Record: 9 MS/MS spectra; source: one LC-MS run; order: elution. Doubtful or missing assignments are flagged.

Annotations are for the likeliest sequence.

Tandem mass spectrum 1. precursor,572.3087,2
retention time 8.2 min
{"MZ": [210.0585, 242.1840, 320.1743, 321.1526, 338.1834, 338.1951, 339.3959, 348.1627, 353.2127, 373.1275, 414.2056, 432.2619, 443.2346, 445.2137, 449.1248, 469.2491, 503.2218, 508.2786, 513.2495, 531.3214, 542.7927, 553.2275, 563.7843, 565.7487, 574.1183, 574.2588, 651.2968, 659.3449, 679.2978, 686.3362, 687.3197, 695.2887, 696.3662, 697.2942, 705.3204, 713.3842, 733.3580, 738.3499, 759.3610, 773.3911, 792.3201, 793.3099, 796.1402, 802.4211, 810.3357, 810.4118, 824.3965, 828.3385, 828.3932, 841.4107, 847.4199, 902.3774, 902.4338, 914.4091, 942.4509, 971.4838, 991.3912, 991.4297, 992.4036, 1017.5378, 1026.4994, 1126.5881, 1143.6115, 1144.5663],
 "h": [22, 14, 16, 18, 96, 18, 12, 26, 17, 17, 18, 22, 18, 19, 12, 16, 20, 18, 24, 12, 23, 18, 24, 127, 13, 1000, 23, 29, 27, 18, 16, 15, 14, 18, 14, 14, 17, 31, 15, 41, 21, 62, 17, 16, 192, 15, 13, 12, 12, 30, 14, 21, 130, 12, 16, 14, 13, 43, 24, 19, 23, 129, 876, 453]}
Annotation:
242.1840 b(2)
414.2056 y(3)-NH3
659.3449 y(5)
713.3842 b(6)
773.3911 y(6)
902.4338 y(7)
1143.6115 precursor
Best match: KIENEVQQR 0.90
Elemental formula: C47H82N16O17
Error: -1.3 ppm
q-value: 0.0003
Observed mass: 1142.603 Da

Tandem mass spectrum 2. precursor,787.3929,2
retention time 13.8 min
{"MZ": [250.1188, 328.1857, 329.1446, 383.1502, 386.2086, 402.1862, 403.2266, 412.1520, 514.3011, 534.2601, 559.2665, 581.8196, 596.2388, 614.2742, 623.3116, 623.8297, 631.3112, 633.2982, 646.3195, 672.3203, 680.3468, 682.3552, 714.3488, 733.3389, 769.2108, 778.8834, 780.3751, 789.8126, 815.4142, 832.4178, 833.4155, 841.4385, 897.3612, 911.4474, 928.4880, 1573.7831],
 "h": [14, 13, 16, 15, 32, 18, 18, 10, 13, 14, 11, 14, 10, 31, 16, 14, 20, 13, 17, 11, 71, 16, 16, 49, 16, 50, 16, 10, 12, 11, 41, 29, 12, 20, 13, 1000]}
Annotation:
329.1446 b(3)
386.2086 y(3)-NH3
403.2266 y(3)
614.2742 b(6)
646.3195 y(5)
680.3468 y(12)++
714.3488 b(13)++
733.3389 y(6)
778.8834 precursor-NH3++
832.4178 y(7)
841.4385 b(8)
911.4474 b(9)-NH3
928.4880 b(9)
1573.7831 precursor
Best match: VDNGLDKVSENQQK 0.99
Elemental formula: C64H108N20O26
Error: -2.0 ppm
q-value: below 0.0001
Observed mass: 1572.771 Da

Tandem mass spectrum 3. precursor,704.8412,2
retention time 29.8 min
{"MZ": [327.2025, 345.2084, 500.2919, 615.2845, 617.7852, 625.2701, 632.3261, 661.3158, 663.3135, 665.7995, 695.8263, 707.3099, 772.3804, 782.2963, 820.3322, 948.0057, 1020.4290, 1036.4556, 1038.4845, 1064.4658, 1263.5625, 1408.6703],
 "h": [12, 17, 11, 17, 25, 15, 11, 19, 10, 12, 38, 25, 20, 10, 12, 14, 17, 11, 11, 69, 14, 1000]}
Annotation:
327.2025 y(3)-H2O
345.2084 y(3)
500.2919 b(4)
617.7852 y(10)-H2O++
695.8263 precursor-H2O++
820.3322 b(6)
1064.4658 b(8)
1408.6703 precursor
Best match: RLETC[Carbamidomethyl]C[Carbamidomethyl]PFPTK 0.90
Elemental formula: C60H97N17O18S2
Error: +2.8 ppm
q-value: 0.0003
Observed mass: 1407.668 Da

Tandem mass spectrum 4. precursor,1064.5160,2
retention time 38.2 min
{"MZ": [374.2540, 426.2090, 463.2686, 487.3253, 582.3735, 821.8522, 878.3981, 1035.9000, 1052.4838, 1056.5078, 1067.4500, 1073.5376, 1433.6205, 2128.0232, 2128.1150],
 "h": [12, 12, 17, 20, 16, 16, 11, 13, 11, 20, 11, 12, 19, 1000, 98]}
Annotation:
487.3253 b(4)
1052.4838 y(9)
1433.6205 y(12)
2128.0232 precursor
Best match: LFILHADHEQNC[Carbamidomethyl]STSTVR 0.60
Observed mass: 2127.017 Da

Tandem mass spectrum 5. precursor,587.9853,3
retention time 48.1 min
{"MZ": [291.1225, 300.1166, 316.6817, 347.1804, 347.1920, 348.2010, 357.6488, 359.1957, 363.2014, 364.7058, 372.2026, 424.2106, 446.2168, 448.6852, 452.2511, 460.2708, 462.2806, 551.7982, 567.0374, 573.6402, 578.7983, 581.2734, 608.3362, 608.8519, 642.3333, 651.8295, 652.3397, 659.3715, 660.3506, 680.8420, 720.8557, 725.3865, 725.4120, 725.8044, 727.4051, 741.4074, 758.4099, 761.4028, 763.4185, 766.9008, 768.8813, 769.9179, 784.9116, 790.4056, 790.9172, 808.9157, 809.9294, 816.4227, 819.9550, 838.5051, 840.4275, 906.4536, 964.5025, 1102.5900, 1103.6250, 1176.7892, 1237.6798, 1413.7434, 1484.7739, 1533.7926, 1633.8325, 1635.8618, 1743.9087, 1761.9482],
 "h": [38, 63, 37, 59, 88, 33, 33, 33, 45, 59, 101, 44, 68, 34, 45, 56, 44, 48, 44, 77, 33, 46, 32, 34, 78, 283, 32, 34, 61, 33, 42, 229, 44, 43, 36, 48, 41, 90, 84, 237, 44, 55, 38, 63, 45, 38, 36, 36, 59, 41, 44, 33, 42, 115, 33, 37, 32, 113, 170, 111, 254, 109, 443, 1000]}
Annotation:
347.1920 y(3)
363.2014 y(6)++
372.2026 b(7)-H2O++
446.2168 b(4)
460.2708 y(4)
551.7982 y(9)++
578.7983 b(10)-H2O++
608.3362 y(10)++
642.3333 b(6)-H2O
651.8295 b(11)++
660.3506 b(6)
725.3865 y(6)
761.4028 b(7)
766.9008 y(13)++
808.9157 y(14)-NH3++
906.4536 b(8)-H2O
1102.5900 y(9)
1413.7434 y(12)-H2O
1633.8325 y(14)
Best match: KTTDTITYLHQIAEK 0.99
Elemental formula: C78H128N20O26
Error: +1.8 ppm
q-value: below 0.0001
Observed mass: 1760.934 Da

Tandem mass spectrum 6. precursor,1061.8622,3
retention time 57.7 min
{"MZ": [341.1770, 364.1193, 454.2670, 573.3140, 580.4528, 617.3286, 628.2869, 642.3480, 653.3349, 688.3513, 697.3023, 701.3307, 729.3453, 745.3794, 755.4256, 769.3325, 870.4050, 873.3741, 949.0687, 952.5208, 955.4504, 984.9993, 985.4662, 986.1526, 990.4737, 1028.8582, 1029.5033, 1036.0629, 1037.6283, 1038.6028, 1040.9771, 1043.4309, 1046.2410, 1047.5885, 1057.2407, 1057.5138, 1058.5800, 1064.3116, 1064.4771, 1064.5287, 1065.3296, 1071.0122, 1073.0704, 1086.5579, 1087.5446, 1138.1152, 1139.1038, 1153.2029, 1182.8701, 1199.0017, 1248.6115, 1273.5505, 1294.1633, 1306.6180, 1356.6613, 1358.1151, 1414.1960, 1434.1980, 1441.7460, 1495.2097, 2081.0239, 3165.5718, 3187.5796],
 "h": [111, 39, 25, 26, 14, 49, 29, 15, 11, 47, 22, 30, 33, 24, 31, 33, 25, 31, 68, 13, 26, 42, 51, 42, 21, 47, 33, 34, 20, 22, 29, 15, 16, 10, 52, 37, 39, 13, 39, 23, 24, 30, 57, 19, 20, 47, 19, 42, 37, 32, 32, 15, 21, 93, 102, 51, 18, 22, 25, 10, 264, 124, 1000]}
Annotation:
341.1770 b(4)-H2O
454.2670 b(5)-H2O
573.3140 b(6)
628.2869 y(13)-H2O++
688.3513 b(7)
701.3307 y(14)++
745.3794 b(8)
769.3325 y(7)
955.4504 y(19)-NH3++
990.4737 b(11)
1248.6115 y(26)++
1273.5505 y(13)
1356.6613 y(28)++
2081.0239 y(21)
Best match: VTGTITDGTGSLPGANVQIKGSSTATSTDFDGK 0.90
Elemental formula: C133H219N37O53
Error: +2.2 ppm
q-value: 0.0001
Observed mass: 3182.565 Da

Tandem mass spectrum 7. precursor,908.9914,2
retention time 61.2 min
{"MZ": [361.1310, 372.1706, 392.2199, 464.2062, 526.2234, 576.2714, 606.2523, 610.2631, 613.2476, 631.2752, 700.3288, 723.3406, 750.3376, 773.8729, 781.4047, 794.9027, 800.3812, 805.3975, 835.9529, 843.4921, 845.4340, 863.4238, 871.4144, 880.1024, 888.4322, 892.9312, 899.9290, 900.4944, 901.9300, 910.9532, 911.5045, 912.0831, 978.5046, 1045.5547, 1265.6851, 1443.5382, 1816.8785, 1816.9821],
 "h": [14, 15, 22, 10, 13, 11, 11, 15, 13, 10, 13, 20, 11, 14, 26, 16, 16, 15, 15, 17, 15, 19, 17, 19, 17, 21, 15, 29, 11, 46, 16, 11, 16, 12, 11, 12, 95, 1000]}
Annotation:
576.2714 y(5)
750.3376 y(7)
835.9529 b(15)++
863.4238 y(8)
900.4944 precursor-NH3++
1816.9821 precursor
Best match: KKELNDLLLSSADGWK 0.90
Elemental formula: C81H133N21O26
Error: -2.6 ppm
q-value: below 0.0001
Observed mass: 1815.968 Da

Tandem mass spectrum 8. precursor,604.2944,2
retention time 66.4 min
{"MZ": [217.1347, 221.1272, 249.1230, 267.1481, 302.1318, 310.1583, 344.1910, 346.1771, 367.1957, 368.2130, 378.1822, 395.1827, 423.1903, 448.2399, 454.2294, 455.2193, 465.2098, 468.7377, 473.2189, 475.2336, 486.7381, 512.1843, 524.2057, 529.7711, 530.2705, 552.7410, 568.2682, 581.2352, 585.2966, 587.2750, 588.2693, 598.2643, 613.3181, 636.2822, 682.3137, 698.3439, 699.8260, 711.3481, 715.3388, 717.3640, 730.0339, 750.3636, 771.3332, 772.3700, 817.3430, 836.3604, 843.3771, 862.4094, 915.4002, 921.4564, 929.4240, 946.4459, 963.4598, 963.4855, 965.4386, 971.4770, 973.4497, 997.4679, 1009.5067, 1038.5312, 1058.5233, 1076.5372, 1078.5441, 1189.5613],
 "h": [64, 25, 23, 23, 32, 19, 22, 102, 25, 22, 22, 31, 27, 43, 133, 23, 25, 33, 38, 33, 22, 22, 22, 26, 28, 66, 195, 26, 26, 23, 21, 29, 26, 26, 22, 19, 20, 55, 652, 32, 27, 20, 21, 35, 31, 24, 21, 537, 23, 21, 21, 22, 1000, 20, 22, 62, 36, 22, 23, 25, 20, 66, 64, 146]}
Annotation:
217.1347 a(2)
221.1272 int(TF-CO)
249.1230 int(TF)
346.1771 b(3)
367.1957 y(3)
423.1903 y(7)-NH3++
454.2294 y(4)
473.2189 y(8)-H2O++
475.2336 b(4)-H2O
529.7711 y(9)-H2O++
530.2705 y(9)-NH3++
568.2682 y(5)
715.3388 y(6)
862.4094 y(7)
946.4459 y(8)-NH3
963.4598 y(8)
1058.5233 y(9)-H2O
1076.5372 y(9)
Best match: MLTFFNSGYK 0.99
Elemental formula: C57H82N12O15S
Error: -0.1 ppm
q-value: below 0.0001
Observed mass: 1206.574 Da

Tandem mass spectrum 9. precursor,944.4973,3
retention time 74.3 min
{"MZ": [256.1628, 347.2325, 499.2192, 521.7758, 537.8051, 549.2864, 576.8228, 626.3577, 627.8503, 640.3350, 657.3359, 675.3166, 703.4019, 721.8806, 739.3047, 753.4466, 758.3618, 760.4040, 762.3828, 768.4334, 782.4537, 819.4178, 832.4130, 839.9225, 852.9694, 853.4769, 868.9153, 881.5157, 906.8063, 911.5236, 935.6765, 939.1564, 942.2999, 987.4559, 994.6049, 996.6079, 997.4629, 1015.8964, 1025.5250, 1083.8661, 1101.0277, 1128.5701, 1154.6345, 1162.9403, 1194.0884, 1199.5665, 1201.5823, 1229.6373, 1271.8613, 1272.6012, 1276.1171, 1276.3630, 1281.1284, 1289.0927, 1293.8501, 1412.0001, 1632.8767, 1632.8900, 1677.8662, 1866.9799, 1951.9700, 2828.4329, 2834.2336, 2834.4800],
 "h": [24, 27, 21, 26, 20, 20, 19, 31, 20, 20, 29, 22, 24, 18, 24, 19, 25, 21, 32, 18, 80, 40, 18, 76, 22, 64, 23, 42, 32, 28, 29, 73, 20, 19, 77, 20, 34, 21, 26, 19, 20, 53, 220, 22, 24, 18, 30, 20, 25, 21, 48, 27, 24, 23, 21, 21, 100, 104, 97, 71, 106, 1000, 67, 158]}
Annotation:
347.2325 y(3)
626.3577 b(6)
703.4019 y(6)
760.4040 b(15)++
762.3828 y(13)++
782.4537 b(8)
881.5157 b(9)
906.8063 y(25)+++
994.6049 b(10)
1025.5250 y(18)++
1128.5701 y(9)
1154.6345 b(11)
1194.0884 y(22)-H2O++
1632.8900 b(16)
1677.8662 y(15)
1866.9799 b(18)
Best match: IKGQAQGVVIC[Carbamidomethyl]PGPNLAYFDQEVSLK 0.90
Elemental formula: C127H203N33O38S
Error: +0.5 ppm
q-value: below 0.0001
Observed mass: 2830.470 Da

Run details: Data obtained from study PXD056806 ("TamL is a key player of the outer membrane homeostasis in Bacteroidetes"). The sample was sourced from Flavobacterium johnsoniae. Digest: trypsin. Note that the instrument was timsTOF Pro.